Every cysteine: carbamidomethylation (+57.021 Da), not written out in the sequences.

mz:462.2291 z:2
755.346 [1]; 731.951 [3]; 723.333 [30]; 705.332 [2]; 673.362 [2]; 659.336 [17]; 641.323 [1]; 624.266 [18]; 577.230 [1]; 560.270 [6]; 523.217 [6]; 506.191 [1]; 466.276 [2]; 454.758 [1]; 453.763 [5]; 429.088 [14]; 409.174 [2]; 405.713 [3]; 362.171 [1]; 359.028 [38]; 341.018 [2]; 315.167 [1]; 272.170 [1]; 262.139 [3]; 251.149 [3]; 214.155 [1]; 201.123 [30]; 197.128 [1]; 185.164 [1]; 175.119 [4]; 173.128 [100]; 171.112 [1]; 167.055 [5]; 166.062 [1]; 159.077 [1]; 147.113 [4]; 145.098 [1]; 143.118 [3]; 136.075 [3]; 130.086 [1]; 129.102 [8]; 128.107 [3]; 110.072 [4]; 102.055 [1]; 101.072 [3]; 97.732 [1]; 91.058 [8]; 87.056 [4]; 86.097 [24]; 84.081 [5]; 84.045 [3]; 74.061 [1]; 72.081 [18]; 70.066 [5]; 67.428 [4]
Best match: SIVTNM(+15.99)DK - 0.99
Chemical formula: C37H66N10O15S
Theoretical neutral mass: 922.4430 Da
Intensity explained: 67%
Residues the ladder does not order: S1-I2
Peak assignments:
755.346 [1] "unassigned"; 731.951 [3] "unassigned"; 723.333 [30] "y6"; 705.332 [2] "unassigned"; 673.362 [2] "unassigned"; 659.336 [17] "y6-CH4SO"; 641.323 [1] "unassigned"; 624.266 [18] "y5"; 577.230 [1] "unassigned"; 560.270 [6] "y5-CH4SO"; 523.217 [6] "y4"; 506.191 [1] "y4-NH3"; 466.276 [2] "unassigned"; 454.758 [1] "unassigned"; 453.763 [5] "unassigned"; 429.088 [14] "unassigned"; 409.174 [2] "y3"; 405.713 [3] "unassigned"; 362.171 [1] "y6++"; 359.028 [38] "unassigned"; 341.018 [2] "unassigned"; 315.167 [1] "int(VTN)"; 272.170 [1] "unassigned"; 262.139 [3] "y2"; 251.149 [3] "unassigned"; 214.155 [1] "unassigned"; 201.123 [30] "b2"; 197.128 [1] "unassigned"; 185.164 [1] "unassigned"; 175.119 [4] "unassigned"; 173.128 [100] "a2"; 171.112 [1] "unassigned"; 167.055 [5] "unassigned"; 166.062 [1] "unassigned"; 159.077 [1] "unassigned"; 147.113 [4] "y1"; 145.098 [1] "unassigned"; 143.118 [3] "unassigned"; 136.075 [3] "unassigned"; 130.086 [1] "y1-NH3"; 129.102 [8] "y1-H2O"; 128.107 [3] "unassigned"; 110.072 [4] "unassigned"; 102.055 [1] "unassigned"; 101.072 [3] "unassigned"; 97.732 [1] "unassigned"; 91.058 [8] "unassigned"; 87.056 [4] "imm N"; 86.097 [24] "imm L/I"; 84.081 [5] "imm K-NH3"; 84.045 [3] "unassigned"; 74.061 [1] "imm T"; 72.081 [18] "imm V"; 70.066 [5] "unassigned"; 67.428 [4] "unassigned"

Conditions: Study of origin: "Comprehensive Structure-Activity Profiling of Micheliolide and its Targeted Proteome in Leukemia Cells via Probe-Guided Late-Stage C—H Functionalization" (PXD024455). In terms of species, the sample is from Homo sapiens. Proteins were digested with trypsin. Run on Q Exactive Plus, fragmented with HCD.